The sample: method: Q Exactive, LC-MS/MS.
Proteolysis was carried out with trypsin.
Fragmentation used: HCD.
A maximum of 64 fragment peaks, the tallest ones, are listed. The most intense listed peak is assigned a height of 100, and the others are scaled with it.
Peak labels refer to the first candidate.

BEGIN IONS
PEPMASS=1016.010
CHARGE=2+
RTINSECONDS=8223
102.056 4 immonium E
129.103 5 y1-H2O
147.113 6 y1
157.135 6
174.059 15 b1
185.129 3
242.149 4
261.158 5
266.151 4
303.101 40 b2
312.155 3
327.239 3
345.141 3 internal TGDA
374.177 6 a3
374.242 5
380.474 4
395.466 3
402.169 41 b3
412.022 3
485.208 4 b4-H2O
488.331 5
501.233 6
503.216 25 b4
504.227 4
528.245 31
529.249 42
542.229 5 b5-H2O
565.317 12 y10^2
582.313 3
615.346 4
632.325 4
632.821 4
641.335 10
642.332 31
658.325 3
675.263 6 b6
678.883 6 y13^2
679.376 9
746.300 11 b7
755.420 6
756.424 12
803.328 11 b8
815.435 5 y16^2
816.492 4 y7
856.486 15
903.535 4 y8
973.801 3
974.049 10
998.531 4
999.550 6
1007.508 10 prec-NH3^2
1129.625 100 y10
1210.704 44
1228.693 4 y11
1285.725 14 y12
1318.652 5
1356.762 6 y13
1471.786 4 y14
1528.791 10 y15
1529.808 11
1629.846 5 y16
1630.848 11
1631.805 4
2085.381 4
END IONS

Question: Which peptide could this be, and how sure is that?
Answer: [Acetyl]-MEVTGDAGVPESGEIRTLK (prob. 99%)

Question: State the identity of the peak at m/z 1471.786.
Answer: m/z 1471.786 is assigned as y14, that is, the last 14 residues (DAGVPESGEIRTLK), charge 1+.

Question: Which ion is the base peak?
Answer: m/z 1129.625 is labelled y10, which refers to the last 10 residues (PESGEIRTLK), charge 1+.

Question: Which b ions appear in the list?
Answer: b1, b2, b3, b4, b6, b7 and b8.

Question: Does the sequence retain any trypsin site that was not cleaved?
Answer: Uncut after R16; total 1.